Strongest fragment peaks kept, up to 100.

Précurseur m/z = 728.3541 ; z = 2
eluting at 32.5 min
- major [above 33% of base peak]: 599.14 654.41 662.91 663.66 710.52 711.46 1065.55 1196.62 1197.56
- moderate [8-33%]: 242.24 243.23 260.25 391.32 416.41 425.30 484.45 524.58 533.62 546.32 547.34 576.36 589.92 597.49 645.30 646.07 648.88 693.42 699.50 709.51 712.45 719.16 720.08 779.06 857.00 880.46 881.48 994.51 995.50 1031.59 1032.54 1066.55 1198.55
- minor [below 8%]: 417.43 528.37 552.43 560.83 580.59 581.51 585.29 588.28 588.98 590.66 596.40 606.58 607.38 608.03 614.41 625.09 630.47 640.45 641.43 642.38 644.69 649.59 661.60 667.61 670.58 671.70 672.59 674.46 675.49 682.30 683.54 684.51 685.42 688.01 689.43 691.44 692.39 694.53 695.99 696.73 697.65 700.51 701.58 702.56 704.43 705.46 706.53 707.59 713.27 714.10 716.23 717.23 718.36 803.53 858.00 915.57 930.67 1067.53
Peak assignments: y(3) = 391.32, y(5) = 576.36, y(6) = 689.43, y(8) = 803.53, y(10) = 1031.59, b(4) = 425.30, b(7) = 710.52, b(9) = 880.46, b(10) = 994.51, b(11) = 1065.55, b(12) = 1196.62, b(12)(2+) = 599.14, b(13)(2+) = 662.91, y(2)-H2O = 242.24, b(7)-H2O = 692.39, y(2) or a(3) = 260.25, b(9) iso1 = 881.48, b(10) iso1 = 995.50, y(10) iso1 = 1032.54, b(11) iso1 = 1066.55, b(12) iso1 = 1197.56
Sequence: SSLHPMGGLNAMQL [0.99]
Molecular formula: C61H102N18O19S2
Cleavages seen: 9 of 13
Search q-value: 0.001
Organism: Homo sapiens
Measured neutral mass: 1454.694 Da
Order not fixed by the main ion series: S1-H4, P5-M6

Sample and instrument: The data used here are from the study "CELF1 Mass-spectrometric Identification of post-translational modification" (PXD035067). Organism(s): Homo sapiens. Sample details: strain: MCF-10A; material: cells, GFP-CELF1 immunoprecipitate gel band; genotype: overexpression of GFP-tagged wild-type CELF1; extract: chymotrypsin digest. The digestion used chymotrypsin. Instrument: Orbitrap Fusion Lumos (fragmentation by CID). Low-resolution MS/MS; allow 0.5 m/z on fragment masses.